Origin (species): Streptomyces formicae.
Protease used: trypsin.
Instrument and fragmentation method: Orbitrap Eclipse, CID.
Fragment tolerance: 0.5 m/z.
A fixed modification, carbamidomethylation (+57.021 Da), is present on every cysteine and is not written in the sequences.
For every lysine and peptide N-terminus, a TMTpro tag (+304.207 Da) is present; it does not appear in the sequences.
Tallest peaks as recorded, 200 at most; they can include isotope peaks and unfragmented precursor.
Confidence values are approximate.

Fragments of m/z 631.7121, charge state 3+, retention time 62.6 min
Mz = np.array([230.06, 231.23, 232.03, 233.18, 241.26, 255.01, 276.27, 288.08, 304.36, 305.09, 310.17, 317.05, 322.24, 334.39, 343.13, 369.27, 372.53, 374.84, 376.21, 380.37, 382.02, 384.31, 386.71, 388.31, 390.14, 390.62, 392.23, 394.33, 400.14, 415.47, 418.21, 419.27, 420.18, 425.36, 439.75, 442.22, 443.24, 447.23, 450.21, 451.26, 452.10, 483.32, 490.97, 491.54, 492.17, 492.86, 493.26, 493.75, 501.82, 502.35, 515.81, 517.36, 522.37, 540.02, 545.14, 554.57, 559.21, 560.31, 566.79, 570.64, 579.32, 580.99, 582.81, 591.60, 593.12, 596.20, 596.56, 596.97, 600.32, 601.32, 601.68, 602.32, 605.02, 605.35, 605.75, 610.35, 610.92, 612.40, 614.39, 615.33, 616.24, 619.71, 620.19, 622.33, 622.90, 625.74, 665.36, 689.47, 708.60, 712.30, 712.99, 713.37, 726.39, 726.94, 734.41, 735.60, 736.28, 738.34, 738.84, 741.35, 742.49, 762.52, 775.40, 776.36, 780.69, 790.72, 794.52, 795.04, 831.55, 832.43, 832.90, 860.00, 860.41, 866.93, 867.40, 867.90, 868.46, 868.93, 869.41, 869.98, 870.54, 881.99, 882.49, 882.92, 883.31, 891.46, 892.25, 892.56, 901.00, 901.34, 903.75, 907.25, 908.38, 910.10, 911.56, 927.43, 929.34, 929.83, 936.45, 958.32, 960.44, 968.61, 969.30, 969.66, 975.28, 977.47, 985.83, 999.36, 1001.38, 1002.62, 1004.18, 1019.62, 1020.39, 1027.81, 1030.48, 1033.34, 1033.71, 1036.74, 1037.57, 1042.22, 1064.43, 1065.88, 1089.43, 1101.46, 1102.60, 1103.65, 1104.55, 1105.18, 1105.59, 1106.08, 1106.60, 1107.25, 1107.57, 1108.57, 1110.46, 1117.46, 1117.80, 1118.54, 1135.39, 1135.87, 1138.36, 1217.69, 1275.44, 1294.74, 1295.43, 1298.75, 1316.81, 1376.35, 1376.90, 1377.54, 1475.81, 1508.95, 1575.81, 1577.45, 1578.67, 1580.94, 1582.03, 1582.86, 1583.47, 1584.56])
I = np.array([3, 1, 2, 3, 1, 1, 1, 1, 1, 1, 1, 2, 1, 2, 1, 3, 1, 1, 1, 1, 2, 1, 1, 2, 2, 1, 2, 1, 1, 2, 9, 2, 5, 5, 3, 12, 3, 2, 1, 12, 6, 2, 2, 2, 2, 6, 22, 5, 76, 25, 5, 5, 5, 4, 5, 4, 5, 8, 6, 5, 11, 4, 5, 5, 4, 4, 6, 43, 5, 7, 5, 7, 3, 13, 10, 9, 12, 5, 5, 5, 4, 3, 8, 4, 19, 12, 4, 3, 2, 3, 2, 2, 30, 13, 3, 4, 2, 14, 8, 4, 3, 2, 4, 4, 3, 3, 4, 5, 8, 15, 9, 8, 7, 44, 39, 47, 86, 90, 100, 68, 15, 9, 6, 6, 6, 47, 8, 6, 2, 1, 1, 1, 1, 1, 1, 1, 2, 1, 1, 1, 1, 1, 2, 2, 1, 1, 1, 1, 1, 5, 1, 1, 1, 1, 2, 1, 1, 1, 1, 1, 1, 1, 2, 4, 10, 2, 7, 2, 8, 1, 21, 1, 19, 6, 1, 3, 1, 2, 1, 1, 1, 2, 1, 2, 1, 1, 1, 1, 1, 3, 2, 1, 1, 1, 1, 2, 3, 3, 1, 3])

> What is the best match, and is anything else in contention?
LVCVDQKPIGR - firm

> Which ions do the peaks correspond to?
232.03 y2, 418.21 b1, 419.27 b1 isotope, 442.22 y4, 443.24 y4 isotope, 501.82 y6(2+), 517.36 b2, 625.74 precursor-H2O(3+), 726.39 b7(2+), 738.34 y10(2+), 776.36 b4, 831.55 b9(2+), 860.00 b10(2+), 891.46 b5, 1002.62 y6